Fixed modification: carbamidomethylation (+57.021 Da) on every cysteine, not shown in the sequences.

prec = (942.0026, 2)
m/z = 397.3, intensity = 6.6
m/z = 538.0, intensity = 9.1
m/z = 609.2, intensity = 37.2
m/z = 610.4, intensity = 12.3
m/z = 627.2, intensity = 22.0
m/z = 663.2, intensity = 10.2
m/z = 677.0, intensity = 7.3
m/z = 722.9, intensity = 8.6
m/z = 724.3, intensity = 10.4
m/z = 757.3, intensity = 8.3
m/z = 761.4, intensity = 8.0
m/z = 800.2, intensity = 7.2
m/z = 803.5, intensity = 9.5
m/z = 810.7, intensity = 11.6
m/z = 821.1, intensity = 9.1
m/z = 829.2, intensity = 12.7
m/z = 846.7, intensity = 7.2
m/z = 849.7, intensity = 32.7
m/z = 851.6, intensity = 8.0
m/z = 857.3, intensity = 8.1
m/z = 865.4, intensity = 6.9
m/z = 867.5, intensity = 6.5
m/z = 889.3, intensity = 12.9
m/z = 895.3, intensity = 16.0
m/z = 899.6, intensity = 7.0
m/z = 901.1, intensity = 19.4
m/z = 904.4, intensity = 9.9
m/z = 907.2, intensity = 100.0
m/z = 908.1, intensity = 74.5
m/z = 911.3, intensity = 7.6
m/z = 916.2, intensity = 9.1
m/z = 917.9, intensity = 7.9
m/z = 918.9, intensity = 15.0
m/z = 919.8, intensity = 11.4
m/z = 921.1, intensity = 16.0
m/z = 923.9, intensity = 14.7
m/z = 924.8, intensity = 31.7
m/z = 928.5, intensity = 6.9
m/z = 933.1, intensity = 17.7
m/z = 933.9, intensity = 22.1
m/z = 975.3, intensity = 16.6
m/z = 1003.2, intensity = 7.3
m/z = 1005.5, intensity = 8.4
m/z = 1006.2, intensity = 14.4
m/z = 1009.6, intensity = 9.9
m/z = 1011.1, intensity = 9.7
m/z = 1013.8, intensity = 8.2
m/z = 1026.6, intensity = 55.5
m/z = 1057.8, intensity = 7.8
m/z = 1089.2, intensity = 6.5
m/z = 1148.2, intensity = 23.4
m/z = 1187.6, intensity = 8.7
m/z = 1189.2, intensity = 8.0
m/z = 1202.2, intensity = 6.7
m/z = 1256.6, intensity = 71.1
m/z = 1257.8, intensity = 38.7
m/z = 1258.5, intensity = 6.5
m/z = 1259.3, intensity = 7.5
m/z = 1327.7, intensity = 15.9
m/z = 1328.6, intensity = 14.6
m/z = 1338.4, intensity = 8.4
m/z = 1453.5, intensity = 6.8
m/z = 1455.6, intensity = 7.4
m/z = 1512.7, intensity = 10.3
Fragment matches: 663.2: y7+, 904.4: y10+ +GAL, 975.3: y11+ +A, 1256.6: y14+ +PAL, 1327.7: y15+ +A, 1455.6: y17+ +GA, 1512.7: y18+ +G, 821.1: y20++ +GA, 627.2: b10+, 724.3: b11+ +P, 609.2: b10-H2O+, 933.1: precursor-H2O++, 610.4: b10-H2O+ isotope, 1257.8: y14+ isotope, 1328.6: y15+ isotope
Match: GGGAGAGGAAPALAGALSSAALSK
Reliability: high
Close rivals: none close
Mods: none
Calculated monoisotopic mass: 1881.9908 Da
Mass error: -0.1 ppm
Intensity explained: 29%
Bonds covered: 9 of 23
Neutral mass: 1881.991 Da

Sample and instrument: The sample originates from Pieris rapae rapae. Sample conditions: health: wild-caught adult male. The enzyme used for digestion was trypsin. Fragmentation by CID; spectra measured on Orbitrap Fusion Lumos. Expect fragment mass errors of up to 0.5 m/z.